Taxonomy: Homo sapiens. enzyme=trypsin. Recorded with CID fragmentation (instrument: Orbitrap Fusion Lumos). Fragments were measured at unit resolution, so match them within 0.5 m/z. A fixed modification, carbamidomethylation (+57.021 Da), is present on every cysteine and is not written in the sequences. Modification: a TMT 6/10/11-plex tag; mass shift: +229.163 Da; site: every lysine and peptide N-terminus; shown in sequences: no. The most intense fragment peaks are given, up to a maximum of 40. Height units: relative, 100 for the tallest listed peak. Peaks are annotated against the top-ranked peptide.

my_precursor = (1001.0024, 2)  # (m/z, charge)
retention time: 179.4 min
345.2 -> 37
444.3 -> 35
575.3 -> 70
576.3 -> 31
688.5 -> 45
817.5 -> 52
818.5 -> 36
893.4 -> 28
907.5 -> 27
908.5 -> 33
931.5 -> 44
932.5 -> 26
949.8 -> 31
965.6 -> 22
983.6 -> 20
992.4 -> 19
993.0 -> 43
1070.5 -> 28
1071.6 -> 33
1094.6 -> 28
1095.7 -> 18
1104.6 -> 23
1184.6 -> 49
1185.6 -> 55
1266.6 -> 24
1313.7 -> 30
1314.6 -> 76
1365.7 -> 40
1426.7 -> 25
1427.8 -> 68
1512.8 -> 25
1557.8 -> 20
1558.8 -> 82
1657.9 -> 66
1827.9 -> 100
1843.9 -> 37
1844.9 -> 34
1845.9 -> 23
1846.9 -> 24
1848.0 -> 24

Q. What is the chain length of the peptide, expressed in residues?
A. Residue count: 15.

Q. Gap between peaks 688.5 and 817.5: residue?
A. Here the gap is 129.0, a match for glutamate (E) with its residue mass of 129.0.

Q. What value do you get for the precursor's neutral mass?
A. Taking the proton mass 1.00728 off the m/z and then multiplying by 2 gives 1999.990 Da.

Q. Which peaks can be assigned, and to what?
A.
907.5 → y8
1070.5 → y9
1184.6 → y10
1313.7 → y11
1426.7 → y12
1557.8 → y13
345.2 → b1
444.3 → b2
575.3 → b3
688.5 → b4
817.5 → b5
931.5 → b6
1094.6 → b7
576.3 → b3 M+1
932.5 → b6 M+1
1095.7 → b7 M+1

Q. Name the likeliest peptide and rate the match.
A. DVMLENYGNVFSLDR 0.99

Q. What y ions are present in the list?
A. y8, y9, y10, y11, y12 and y13.

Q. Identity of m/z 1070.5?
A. m/z 1070.5 = y9; the last 9 residues (YGNVFSLDR), charge 1+.

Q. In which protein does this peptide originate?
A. Zinc finger protein 3 (ZNF3, P17036), residues 78 to 92.